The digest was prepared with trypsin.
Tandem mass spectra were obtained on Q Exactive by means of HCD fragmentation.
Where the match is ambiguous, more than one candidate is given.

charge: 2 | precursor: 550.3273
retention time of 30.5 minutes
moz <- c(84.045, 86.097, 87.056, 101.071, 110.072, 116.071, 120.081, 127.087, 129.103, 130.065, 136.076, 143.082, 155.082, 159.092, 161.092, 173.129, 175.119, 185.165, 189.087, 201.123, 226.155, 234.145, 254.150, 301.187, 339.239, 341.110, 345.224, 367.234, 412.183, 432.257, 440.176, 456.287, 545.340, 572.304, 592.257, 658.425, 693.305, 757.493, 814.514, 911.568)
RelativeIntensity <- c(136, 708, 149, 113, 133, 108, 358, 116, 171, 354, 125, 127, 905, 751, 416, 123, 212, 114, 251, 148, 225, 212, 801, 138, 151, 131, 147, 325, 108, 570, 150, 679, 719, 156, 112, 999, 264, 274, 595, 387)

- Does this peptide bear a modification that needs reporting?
  None.

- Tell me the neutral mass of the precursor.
  The expression (m/z − 1.00728) × 2 evaluates to 1098.640 Da.

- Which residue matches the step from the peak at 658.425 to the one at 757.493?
  Gap: 99.068 | Match: valine (V) | Residue mass: 99.068

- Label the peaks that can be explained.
  y1 +R = 175.12 | y3 +GL = 345.22 | y4 +S = 432.26 | y5 +I = 545.34 | y6 +L = 658.43 | y7 +V = 757.49 | y8 +G = 814.51 | y9 +P = 911.57 | y9^2 = 456.29 | b2 +TS = 189.09 | a2 = 161.09 | internal PG-CO = 127.09 | internal PG = 155.08 | internal IS-CO = 173.13 | internal IS = 201.12 | internal PGV = 254.15 | internal PGVL = 367.23 | Imm-L/I = 86.10

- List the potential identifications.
  TSPGVLISGLR (prob. 99%)

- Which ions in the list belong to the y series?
  y1, y3, y4, y5, y6, y7, y8 and y9.

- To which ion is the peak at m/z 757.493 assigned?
  m/z 757.493, ion y7, the last 7 residues (VLISGLR), charge 1+.

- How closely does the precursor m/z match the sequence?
  The expected m/z is 550.3271, making the error +0.3 ppm.

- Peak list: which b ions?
  b2.